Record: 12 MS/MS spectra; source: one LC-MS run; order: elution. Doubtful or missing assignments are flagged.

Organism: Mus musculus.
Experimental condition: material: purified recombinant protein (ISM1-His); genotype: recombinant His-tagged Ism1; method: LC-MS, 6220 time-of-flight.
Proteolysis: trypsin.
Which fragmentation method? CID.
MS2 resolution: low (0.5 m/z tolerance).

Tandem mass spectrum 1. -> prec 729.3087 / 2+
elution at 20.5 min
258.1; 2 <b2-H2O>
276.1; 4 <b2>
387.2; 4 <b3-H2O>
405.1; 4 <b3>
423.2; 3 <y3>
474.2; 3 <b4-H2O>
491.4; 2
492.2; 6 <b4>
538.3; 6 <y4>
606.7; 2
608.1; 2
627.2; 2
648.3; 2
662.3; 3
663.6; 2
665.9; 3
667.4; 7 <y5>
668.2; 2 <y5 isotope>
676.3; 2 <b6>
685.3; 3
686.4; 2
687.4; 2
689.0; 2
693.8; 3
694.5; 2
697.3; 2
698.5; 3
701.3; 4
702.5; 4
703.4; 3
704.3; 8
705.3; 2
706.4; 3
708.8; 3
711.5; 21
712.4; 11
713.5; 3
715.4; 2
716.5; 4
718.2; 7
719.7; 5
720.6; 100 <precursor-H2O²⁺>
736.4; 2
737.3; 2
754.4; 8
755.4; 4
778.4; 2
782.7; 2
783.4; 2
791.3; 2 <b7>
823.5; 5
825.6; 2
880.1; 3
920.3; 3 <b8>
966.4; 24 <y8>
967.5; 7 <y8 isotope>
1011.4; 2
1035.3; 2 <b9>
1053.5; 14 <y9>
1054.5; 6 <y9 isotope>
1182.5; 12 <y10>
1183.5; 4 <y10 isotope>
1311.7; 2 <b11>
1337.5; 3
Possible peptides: {"C[+71.0371]TESPSDEDYIK": 0.85}
Protein: Isthmin-1 (Ism1, A2ATD1)
Location: 435-446

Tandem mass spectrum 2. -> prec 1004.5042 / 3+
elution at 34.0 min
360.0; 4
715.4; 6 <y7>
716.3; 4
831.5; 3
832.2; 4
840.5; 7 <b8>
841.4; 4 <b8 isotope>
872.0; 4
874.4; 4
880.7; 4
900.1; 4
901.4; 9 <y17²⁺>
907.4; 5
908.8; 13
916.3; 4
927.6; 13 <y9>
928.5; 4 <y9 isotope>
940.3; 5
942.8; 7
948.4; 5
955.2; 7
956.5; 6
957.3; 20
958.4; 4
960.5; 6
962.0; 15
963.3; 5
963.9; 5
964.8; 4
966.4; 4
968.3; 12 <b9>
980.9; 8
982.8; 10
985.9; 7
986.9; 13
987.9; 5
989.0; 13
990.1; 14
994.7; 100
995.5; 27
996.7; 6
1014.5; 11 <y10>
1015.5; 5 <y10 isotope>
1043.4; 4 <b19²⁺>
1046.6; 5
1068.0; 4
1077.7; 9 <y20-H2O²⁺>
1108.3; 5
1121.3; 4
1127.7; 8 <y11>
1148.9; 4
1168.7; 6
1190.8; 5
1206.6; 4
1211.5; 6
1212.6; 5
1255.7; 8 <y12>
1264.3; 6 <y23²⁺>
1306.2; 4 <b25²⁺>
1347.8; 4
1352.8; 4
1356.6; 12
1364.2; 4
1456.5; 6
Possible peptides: {"GGEQINKIQQDSGC[+71.0371]KVQISPDSGGLPER": 0.90}
Protein: Far upstream element-binding protein 2 (Khsrp, Q3U0V1)
Location: 164-191

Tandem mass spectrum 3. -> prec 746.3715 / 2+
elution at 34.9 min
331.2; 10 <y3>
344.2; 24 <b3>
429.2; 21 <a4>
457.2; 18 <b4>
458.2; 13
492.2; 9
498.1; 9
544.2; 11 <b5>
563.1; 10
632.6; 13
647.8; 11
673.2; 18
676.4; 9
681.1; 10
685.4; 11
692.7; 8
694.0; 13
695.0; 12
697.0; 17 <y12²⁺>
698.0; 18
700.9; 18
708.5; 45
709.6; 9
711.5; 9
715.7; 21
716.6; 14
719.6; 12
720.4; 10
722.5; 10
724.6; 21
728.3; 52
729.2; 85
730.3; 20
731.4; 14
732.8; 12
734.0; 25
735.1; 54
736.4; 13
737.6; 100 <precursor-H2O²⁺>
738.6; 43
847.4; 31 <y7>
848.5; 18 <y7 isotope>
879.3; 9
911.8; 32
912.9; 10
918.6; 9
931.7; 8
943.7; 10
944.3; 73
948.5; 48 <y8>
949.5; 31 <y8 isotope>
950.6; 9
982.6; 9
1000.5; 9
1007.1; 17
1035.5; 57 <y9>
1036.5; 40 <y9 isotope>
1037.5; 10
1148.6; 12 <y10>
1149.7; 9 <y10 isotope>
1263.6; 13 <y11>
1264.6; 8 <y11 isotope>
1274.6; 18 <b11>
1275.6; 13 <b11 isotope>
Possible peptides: {"VEDLSTC[+71.0371]NDLIAK": 0.90}
Protein: Oxysterol-binding protein 1 (Osbp, Q3B7Z2)
Location: 216-228

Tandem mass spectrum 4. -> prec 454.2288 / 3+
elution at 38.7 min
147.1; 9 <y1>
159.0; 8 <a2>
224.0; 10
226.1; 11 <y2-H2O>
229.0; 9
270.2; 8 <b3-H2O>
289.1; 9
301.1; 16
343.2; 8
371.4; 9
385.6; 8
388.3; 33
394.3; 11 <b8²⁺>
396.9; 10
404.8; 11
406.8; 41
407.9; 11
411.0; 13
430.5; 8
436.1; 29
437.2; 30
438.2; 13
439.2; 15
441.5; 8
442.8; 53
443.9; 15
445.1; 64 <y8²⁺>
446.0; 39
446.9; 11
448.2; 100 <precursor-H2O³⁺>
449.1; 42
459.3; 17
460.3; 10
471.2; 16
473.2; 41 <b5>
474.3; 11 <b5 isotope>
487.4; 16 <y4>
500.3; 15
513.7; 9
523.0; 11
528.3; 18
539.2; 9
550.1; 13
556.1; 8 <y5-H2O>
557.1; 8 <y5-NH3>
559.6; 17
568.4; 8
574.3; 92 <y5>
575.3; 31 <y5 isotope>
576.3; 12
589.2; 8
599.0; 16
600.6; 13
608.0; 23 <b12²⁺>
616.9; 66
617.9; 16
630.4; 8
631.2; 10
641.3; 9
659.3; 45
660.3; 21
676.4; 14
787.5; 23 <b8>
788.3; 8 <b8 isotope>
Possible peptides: {"GETGKNLSSENPK": 0.40}

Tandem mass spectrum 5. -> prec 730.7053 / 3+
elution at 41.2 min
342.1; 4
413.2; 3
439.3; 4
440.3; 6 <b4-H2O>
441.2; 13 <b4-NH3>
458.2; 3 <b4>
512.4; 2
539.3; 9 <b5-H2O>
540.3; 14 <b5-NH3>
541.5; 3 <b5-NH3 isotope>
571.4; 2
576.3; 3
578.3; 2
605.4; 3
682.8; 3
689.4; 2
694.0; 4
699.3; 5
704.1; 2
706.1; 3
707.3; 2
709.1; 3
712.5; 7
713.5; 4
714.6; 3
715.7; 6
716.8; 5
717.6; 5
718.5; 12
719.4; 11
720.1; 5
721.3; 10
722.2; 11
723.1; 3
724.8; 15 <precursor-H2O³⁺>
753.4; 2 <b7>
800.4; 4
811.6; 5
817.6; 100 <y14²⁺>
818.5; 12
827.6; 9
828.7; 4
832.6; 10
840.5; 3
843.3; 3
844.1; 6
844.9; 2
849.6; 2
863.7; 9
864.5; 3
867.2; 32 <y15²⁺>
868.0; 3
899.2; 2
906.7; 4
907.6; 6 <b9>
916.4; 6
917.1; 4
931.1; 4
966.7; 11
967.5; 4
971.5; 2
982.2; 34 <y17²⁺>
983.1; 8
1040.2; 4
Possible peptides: {"QVMVVPVGPTC[+71.0371]DEYAQKVR": 0.90}
Protein: Threonine--tRNA ligase 1, cytoplasmic (Tars1, Q9D0R2)
Location: 619-637

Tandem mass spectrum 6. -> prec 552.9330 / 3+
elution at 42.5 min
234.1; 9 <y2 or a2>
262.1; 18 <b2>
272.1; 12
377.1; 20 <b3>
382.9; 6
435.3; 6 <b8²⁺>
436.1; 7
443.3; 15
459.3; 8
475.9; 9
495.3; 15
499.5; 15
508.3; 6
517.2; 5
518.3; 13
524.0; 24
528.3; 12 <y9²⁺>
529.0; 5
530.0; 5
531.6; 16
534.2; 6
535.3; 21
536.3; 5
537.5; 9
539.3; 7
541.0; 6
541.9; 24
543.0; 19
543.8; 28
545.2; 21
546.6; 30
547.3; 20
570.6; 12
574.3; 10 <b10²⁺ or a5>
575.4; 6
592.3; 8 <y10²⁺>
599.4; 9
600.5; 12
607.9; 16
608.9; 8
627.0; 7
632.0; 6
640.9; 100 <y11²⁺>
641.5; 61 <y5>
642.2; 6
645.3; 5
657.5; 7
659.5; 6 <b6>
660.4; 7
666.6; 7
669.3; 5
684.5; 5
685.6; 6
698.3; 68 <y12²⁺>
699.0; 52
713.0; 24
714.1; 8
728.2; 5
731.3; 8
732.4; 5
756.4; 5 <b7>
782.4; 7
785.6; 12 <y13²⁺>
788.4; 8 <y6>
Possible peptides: {"SC[+71.0371]DPKGPLM[+15.9949]MYISK": 0.70, "SC[+71.0371]DPKGPLMM[+15.9949]YISK": 0.15}
The site of the modification is ambiguous.
Protein: Elongation factor 2 (Eef2, P58252)
Location: 387-400

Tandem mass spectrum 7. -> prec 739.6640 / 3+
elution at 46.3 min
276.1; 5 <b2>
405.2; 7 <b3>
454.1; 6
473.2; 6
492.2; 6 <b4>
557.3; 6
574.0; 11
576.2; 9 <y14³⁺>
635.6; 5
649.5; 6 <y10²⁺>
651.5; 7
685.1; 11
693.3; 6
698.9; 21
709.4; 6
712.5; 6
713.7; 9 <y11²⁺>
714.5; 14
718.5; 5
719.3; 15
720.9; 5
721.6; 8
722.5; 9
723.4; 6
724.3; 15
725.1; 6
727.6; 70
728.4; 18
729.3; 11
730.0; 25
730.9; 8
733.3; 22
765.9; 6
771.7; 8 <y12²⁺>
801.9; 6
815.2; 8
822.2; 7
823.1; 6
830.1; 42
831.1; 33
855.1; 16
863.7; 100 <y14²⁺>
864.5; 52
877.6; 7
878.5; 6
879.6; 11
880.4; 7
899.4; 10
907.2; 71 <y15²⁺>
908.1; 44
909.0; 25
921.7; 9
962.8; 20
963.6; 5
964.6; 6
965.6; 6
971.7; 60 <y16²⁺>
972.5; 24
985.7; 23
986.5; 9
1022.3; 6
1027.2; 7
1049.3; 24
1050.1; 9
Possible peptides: {"C[+71.0371]TESPSDEDYIKQFQEAR": 0.90}
Protein: Isthmin-1 (Ism1, A2ATD1)
Location: 435-452

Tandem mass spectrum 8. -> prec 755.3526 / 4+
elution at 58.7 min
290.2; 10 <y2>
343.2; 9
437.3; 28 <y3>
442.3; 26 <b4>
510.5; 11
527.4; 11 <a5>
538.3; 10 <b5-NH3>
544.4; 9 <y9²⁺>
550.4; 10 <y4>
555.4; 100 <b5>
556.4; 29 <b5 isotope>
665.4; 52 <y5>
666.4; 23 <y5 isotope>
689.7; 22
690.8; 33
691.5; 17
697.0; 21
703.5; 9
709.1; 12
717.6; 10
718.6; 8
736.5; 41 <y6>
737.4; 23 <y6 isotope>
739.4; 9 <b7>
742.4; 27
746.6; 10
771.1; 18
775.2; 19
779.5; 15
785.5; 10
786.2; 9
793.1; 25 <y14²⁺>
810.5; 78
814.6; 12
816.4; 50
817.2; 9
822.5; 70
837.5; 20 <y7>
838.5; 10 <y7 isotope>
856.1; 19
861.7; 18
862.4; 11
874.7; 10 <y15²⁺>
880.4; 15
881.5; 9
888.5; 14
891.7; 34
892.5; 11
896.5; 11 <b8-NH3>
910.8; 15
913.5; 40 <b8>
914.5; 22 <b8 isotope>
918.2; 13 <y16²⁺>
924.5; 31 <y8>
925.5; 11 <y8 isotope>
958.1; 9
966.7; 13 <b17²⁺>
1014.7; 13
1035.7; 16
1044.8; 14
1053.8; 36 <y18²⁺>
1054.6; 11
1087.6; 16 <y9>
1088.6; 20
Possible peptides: {"VINDLPSC[+71.0371]PC[+71.0371]SYPTEVAYSTADIFDR": 0.90}
Protein: Isthmin-1 (Ism1, A2ATD1)
Location: 305-330

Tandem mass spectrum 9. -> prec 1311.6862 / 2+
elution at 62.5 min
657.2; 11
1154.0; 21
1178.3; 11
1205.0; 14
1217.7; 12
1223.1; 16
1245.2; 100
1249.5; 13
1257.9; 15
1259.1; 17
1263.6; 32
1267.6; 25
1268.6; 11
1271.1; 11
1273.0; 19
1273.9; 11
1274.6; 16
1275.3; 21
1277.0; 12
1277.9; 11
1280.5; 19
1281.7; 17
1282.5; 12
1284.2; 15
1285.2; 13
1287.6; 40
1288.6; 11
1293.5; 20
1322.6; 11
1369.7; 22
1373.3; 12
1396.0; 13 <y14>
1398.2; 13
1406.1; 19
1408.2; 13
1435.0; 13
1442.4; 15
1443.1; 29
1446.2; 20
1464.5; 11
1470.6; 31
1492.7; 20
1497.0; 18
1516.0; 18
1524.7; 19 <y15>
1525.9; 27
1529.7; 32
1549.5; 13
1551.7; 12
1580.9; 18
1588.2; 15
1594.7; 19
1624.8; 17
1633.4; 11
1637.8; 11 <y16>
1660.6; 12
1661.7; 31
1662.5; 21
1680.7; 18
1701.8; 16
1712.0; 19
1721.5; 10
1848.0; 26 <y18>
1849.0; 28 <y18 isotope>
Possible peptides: {"MC[+71.0371]LAADVPLIESGTAGYLGQVTTIK": 0.60}

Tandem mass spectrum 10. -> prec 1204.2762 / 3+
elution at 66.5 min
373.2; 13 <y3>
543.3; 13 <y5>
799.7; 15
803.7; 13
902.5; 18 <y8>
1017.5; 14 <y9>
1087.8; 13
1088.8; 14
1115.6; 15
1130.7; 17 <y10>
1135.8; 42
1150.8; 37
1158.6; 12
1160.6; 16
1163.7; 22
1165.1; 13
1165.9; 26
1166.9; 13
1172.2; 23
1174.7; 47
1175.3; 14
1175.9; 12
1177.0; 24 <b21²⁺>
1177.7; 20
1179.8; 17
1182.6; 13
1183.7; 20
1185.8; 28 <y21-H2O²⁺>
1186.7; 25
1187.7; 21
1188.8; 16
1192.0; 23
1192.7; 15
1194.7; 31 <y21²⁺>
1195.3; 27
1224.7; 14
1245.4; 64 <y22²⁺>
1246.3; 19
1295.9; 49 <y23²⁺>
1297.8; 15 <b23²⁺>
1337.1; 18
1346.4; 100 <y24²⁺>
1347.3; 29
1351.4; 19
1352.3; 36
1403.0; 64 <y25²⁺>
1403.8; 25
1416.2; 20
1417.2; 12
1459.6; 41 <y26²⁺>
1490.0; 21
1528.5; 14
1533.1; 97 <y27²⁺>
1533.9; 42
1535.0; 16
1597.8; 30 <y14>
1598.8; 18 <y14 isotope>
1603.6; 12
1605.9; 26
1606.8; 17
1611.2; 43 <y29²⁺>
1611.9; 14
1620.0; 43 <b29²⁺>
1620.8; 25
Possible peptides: {"C[+71.0371]SEGVFLLTTTPRPVIVEPLEQLDDEDGLPEK": 0.90}
Protein: Splicing factor, proline- and glutamine-rich (Sfpq, Q8VIJ6)
Location: 423-454

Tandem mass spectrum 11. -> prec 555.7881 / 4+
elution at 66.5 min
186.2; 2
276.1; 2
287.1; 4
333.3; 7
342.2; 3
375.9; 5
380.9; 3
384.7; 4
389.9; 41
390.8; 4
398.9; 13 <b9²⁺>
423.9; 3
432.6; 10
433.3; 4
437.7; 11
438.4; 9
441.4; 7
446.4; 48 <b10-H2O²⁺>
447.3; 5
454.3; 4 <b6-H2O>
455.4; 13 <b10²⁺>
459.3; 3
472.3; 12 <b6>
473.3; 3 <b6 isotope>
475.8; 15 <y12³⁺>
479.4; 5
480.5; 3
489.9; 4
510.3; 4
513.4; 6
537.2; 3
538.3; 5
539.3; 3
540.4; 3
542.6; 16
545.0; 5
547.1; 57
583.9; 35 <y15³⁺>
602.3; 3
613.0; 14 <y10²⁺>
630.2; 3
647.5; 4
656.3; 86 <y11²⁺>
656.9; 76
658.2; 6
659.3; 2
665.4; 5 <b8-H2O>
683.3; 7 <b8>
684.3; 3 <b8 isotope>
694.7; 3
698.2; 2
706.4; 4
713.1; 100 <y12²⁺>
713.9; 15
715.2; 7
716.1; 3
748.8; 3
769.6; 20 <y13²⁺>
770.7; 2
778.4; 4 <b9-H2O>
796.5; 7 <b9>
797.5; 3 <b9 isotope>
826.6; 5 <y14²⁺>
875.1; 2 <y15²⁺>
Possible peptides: {"GKGAGTPNLISTEFSAELHYK": 0.99}
Theoretical neutral mass: 2219.1222 Da
Protein: Isthmin-1 (Ism1, A2ATD1)
Location: 387-407

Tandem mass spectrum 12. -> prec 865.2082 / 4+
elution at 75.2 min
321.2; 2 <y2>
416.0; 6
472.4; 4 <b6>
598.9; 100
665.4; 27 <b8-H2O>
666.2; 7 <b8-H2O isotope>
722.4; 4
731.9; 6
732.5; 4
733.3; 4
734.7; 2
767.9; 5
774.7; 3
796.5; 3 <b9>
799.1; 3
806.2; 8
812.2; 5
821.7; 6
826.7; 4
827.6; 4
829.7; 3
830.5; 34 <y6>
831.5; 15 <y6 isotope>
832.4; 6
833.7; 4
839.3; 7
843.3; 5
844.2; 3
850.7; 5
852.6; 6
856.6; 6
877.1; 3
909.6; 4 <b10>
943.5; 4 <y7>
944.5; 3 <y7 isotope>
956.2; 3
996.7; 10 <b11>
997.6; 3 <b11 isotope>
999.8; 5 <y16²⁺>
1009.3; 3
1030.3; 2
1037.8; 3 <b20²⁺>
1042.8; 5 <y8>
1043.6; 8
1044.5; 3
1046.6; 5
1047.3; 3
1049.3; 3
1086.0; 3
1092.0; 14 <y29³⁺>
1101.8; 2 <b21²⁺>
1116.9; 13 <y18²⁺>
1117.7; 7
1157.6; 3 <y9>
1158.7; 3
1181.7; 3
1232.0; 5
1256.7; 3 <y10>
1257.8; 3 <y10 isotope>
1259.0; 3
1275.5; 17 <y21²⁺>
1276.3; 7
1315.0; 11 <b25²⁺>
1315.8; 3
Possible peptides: {"GKGAGTPNLISTEFSAELHYKVDVLPWIIC[+71.0371]K": 0.90}
Protein: Isthmin-1 (Ism1, A2ATD1)
Location: 387-417